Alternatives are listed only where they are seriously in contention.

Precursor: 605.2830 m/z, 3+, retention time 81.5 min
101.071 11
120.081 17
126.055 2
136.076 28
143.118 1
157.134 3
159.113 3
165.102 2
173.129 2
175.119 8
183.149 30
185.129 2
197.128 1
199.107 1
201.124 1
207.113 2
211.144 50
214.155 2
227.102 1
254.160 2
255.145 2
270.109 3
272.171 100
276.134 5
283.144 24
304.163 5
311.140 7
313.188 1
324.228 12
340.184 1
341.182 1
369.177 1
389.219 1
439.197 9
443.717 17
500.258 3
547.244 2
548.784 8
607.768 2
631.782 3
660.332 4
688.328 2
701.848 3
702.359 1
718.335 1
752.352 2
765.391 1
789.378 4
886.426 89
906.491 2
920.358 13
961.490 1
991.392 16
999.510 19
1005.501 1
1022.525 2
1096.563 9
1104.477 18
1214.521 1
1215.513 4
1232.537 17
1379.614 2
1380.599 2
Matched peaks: 175.119 is y(1) +R, 272.171 is y(2) +P, 631.782 is y(10)++, 688.328 is y(11)++ +I, 752.352 is y(12)++ +Q, 311.140 is b(2) +YF, 439.197 is b(3) +Q, 254.160 is y(2)-H2O, 255.145 is y(2)-NH3, 702.359 is b(6)-H2O, 283.144 is a(2), 313.188 is int(QIA), 389.219 is int(FQI), 101.071 is imm. Q, 120.081 is imm. F, 136.076 is imm. Y
Proposed peptides:
1. YFQIAPC(cam)FRDEDPR: 0.90
Modified residues: carbamidomethylation on C7 | Share of listed intensity explained: 37% | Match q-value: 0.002 | Order not fixed by the main ion series: Y1-F2, A5-D12
Looks chimeric with: IPLPELNEER (2+, m/z 605.32): 211.144 is b(2), 304.163 is y(2), 324.228 is b(3), 547.244 is y(4), 660.332 is y(5), 789.378 is y(6), 886.426 is y(7), 906.491 is b(8), 999.510 is y(8), 1096.563 is y(9)

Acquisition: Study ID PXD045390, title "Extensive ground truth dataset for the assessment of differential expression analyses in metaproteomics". The proteins had been digested by trypsin. Acquisition: HCD on Orbitrap Exploris 480.